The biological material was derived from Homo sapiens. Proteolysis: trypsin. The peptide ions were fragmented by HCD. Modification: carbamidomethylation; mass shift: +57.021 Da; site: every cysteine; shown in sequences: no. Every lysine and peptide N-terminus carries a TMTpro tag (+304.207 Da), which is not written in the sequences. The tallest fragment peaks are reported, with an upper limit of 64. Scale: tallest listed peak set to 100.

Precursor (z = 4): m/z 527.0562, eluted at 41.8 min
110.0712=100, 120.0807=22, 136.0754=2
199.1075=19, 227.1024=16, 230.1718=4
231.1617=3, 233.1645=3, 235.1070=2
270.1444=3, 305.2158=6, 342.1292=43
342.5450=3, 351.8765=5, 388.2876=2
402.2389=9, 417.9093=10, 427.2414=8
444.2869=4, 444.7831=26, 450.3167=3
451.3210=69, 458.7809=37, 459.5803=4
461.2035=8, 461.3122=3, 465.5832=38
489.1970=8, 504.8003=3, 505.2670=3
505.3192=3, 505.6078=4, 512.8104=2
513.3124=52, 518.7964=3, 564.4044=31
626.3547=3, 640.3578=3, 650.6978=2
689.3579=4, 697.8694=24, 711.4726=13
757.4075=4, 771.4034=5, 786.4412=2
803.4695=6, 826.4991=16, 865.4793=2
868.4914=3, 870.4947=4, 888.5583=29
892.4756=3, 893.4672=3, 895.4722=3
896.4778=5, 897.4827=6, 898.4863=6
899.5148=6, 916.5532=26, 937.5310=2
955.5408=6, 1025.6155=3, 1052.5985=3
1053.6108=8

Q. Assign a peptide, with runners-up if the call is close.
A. RPTSGLHPEDFIK (99%)

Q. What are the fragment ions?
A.
- 110.0712: H immonium
- 120.0807: F immonium
- 199.1075: int(PT)
- 227.1024: int(PE)
- 231.1617: b1++
- 305.2158: tag ion
- 342.1292: int(PED)
- 351.8765: b7+++
- 402.2389: b5++
- 427.2414: b9+++
- 451.3210: y1
- 458.7809: b6++
- 461.3122: b1
- 465.5832: b10+++
- 489.1970: int(PEDF)
- 518.7964: b7-NH3++
- 564.4044: y2
- 640.3578: b9++
- 689.3579: b10-NH3++
- 697.8694: b10++
- 711.4726: y3
- 771.4034: b11++
- 786.4412: b5-NH3
- 803.4695: b5
- 826.4991: y4
- 888.5583: a6
- 916.5532: b6
- 937.5310: y5-H2O
- 955.5408: y5
- 1025.6155: a7
- 1052.5985: y6
- 1053.6108: b7

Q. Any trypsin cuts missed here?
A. None.

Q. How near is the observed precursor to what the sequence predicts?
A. Using the theoretical m/z of 527.0554, one obtains an error of +1.5 ppm.

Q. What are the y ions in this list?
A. y1, y2, y3, y4, y5 and y6.